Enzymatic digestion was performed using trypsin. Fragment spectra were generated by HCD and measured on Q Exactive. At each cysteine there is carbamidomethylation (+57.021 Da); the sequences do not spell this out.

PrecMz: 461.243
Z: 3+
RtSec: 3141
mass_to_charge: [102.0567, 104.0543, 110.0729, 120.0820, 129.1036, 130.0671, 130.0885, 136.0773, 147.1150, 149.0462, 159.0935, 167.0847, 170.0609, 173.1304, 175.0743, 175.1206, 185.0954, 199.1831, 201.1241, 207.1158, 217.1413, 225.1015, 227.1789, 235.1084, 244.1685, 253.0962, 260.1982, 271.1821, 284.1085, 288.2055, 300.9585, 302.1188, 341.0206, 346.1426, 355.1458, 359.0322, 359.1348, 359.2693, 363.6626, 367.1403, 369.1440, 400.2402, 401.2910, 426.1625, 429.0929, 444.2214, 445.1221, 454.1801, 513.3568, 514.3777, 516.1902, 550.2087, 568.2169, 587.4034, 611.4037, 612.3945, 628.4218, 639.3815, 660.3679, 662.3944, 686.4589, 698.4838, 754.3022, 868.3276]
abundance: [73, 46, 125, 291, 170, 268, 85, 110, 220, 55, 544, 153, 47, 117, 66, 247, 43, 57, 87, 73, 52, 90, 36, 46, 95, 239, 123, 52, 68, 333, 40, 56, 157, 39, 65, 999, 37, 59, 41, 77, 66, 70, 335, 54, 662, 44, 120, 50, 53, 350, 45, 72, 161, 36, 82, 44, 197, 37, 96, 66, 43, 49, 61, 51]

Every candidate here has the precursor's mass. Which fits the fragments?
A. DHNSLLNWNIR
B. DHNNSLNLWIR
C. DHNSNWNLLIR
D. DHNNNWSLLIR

C, that is, DHNSNWNLLIR. Matched b and y ions: 4 for A, 5 for B, 9 for C and 7 for D.

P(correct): 0.99
Annotation: 175.1206 -> y1 +R, 288.2055 -> y2 +I, 401.2910 -> y3 +L, 514.3777 -> y4 +L, 628.4218 -> y5 +N, 253.0962 -> b2 +DH, 367.1403 -> b3 +N, 568.2169 -> b5 +SN, 754.3022 -> b6 +W, 271.1821 -> y2-NH3, 550.2087 -> b5-H2O, 369.1440 -> b6-NH3(2+), 426.1625 -> b7-NH3(2+), 225.1015 -> a2, 110.0729 -> immonium H, 159.0935 -> immonium W